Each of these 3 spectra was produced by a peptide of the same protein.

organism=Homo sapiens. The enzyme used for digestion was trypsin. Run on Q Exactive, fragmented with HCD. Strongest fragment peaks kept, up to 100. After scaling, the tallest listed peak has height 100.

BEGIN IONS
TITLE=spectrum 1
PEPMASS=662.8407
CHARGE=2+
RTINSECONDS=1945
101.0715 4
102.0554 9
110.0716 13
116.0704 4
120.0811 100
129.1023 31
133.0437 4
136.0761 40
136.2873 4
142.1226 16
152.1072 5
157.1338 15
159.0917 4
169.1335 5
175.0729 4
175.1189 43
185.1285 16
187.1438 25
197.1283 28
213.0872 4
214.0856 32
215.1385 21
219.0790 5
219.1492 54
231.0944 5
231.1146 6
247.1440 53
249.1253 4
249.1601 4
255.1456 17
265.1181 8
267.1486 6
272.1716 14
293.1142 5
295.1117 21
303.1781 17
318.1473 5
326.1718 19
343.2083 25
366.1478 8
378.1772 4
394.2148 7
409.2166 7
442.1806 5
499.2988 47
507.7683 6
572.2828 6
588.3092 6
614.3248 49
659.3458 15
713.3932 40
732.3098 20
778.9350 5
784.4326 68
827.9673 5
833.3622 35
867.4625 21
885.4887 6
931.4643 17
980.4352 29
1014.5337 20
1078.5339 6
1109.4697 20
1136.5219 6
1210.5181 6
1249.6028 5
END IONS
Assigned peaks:
y1 175.1189
y2 272.1716
y3 343.2083
y5 499.2988
y6 614.3248
y7 713.3932
y8 784.4326
y9 931.4643
y10 1078.5339
b2 247.1440
b3 394.2148
y2-NH3 255.1456
y9-CH4SO 867.4625
y10-CH4SO 1014.5337
a2 219.1492
internal M(ox)A 219.0790
internal FM(ox) 295.1117
internal M(ox)AV 318.1473
internal FM(ox)A 366.1478
internal FFM(ox) 442.1806
imm. F 120.0811
Interpretation: VFFM(ox)AVDGVAPR
Estimated probability: 99%

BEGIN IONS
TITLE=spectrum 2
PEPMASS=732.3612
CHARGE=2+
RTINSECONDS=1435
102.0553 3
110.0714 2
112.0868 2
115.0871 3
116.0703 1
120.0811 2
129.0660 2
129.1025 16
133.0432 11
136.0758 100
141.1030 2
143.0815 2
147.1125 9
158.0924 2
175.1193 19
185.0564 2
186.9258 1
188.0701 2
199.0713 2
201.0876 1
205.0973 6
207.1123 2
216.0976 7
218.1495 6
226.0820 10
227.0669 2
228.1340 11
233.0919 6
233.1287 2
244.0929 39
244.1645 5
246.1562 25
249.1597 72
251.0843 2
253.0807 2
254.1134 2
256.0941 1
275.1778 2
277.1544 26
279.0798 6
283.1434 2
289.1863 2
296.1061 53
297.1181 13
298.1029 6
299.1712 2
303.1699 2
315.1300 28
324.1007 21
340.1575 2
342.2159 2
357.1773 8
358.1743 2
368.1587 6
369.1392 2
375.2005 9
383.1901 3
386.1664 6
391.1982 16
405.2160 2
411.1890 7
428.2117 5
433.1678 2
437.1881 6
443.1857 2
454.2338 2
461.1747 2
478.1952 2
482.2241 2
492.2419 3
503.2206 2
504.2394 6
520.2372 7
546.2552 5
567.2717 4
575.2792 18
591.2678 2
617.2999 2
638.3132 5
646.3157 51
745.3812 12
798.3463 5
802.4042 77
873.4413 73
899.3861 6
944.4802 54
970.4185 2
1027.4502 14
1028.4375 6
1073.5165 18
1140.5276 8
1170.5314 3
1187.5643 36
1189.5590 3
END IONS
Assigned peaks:
y1 175.1193
y2 246.1562
y3 375.2005
y4 504.2394
y5 575.2792
y6 646.3157
y7 745.3812
y8 802.4042
y9 873.4413
y10 944.4802
y11 1073.5165
y12 1187.5643
b2 277.1544
b3 391.1982
b4 520.2372
b5 591.2678
y1-NH3 158.0924
y3-NH3 358.1743
y12-NH3 1170.5314
b4-NH3 503.2206
a2 249.1597
a4 492.2419
internal AA-CO 115.0871
internal AG 129.0660
internal AA 143.0815
internal EA 201.0876
internal NE-CO 216.0976
internal NE-H2O 226.0820
internal LN 228.1340
internal NE 244.0929
internal NEA-H2O 297.1181
internal AAGV 299.1712
internal NEA 315.1300
internal LNE 357.1773
internal NEAA 386.1664
internal LNEA 428.2117
imm. E 102.0553
imm. R-NH3 112.0868
imm. Y 136.0758
Interpretation: YLNEAAGVAAEEAR
Estimated probability: 99%

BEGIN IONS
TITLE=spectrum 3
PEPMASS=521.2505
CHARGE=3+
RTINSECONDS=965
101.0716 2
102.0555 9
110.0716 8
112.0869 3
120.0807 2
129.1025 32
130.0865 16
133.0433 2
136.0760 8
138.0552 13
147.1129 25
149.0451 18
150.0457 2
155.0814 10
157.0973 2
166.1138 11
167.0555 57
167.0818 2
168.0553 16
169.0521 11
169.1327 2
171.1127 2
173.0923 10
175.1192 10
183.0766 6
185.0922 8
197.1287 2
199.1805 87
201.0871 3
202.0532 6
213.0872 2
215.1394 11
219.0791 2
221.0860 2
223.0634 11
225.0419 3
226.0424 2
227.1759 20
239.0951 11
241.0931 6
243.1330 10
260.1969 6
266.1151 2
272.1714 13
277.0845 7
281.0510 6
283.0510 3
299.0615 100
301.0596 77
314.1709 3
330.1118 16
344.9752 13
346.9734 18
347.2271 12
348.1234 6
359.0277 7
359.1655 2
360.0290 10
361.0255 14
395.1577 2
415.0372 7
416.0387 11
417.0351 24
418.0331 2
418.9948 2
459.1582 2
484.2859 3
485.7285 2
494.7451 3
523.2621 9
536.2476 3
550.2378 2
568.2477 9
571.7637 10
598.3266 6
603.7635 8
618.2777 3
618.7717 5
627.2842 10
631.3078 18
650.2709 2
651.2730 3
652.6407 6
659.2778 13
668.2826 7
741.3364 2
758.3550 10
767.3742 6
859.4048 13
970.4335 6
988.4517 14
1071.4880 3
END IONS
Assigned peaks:
y1 147.1129
y2 260.1969
y3 347.2271
y4 484.2859
y5 598.3266
y6 758.3550
y7 859.4048
y8 988.4517
y9^2+ 568.2477
y10^2+ 603.7635
y11^2+ 668.2826
b2 227.1759
y1-H2O 129.1025
y1-NH3 130.0865
y6-NH3 741.3364
y8-H2O 970.4335
y8-H2O^2+ 485.7285
y9-CH4SO 1071.4880
y9-CH4SO^2+ 536.2476
y10-CH4SO^2+ 571.7637
y11-H2O^2+ 659.2778
a2 199.1805
internal LEA 314.1709
internal EAM(ox)-H2O 330.1118
internal EAM(ox) 348.1234
imm. E 102.0555
imm. H 110.0716
imm. C(cam) 133.0433
Interpretation: LLEAM(ox)ETC(cam)NHSLK
Estimated probability: 99%

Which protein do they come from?
5'-3' exoribonuclease 1 (XRN1, Q8IZH2).